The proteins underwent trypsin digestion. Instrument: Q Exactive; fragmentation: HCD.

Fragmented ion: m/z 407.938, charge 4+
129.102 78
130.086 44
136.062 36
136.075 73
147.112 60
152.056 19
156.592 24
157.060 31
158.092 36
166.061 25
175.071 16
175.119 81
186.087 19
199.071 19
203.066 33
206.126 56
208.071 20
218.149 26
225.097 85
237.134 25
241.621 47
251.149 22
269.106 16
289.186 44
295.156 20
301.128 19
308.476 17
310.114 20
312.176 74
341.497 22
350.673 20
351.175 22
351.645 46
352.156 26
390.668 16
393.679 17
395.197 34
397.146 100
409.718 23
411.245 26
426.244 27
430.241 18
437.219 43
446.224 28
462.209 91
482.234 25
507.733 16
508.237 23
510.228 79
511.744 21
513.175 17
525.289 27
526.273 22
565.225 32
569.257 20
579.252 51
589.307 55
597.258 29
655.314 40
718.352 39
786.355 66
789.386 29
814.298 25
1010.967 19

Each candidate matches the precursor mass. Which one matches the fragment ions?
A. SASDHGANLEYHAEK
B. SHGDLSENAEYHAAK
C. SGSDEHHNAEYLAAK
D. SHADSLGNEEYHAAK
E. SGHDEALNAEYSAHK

B = SHGDLSENAEYHAAK. Matched b and y ion counts: 1 for A, 13 for B, 3 for C, 8 for D and 2 for E.

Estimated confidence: 0.99
Peak annotations:
129.10,y1-H2O
130.09,y1-NH3
136.08,Y immonium
147.11,y1
218.15,y2
225.10,b2
289.19,y3
295.16,y5^2
310.11,int. HGD
350.67,y6-H2O^2
395.20,y7^2
397.15,b4
426.24,y4
482.23,a5
507.73,y9-H2O^2
510.23,b5
579.25,b6-H2O
589.31,y5
597.26,b6
718.35,y6
789.39,y7
Probably mixed in: SDVHMEDVHR [z=3] - y1 175.12, b2 203.07, y2 312.18, y3 411.25, y4 526.27, y5 655.31, y6 786.36, b7 814.30